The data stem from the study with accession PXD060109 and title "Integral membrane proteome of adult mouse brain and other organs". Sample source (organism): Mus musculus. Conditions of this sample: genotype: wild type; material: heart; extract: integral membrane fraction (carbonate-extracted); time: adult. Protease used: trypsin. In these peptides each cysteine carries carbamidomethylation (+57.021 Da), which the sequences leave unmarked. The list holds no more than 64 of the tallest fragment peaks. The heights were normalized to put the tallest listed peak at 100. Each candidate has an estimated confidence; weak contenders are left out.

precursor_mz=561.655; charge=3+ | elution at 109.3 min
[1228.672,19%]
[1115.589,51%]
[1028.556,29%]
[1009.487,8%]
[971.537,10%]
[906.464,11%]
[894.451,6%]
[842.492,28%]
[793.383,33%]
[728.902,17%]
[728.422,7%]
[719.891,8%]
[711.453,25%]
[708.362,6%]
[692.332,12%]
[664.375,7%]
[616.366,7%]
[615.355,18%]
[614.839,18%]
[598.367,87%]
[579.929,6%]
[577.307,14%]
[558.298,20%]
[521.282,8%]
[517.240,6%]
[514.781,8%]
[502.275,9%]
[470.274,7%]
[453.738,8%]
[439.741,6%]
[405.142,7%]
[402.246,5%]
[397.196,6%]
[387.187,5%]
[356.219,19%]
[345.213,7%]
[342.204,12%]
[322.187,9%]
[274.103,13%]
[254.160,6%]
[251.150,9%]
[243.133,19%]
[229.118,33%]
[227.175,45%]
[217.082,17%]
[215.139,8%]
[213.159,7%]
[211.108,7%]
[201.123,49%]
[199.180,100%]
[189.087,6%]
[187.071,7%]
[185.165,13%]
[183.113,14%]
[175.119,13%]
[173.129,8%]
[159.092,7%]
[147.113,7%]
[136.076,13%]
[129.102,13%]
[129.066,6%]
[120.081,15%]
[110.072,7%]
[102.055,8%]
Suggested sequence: LLEVLSGEMLPRPTK
Estimated confidence: very high
Mods: none
Chemical formula: C75H131N19O22S
Theoretical neutral mass: 1681.9437 Da
Bonds covered: 11 of 14
Protein: Spectrin beta chain, erythrocytic (Sptb, P15508)
Residues: 91-105
Organism: Mus musculus
Residues the ladder does not order: P11-R12, P13-T14
Peaks accounted for: 102.055 = immonium E | 129.102 = y1-H2O | 147.113 = y1 | 173.129 = int LS-CO | 183.113 = int LS-H2O | 185.165 = int VL-CO | 187.071 = int GE | 199.180 = a2 | 201.123 = int LS | 211.108 = int EV-H2O | 213.159 = int VL | 215.139 = int LE-CO | 227.175 = b2 | 229.118 = int EV | 243.133 = int LE | 254.160 = int PR | 274.103 = int SGE | 342.204 = int LEV | 345.213 = y3 | 356.219 = b3 | 387.187 = int LSGE | 405.142 = int SGEM | 514.781 = y9++ | 558.298 = y10++ | 598.367 = y5 | 614.839 = y11++ | 664.375 = y12++ | 711.453 = y6 | 719.891 = y13-H2O++ | 728.902 = y13++ | 842.492 = y7 | 971.537 = y8 | 1028.556 = y9 | 1115.589 = y10 | 1228.672 = y11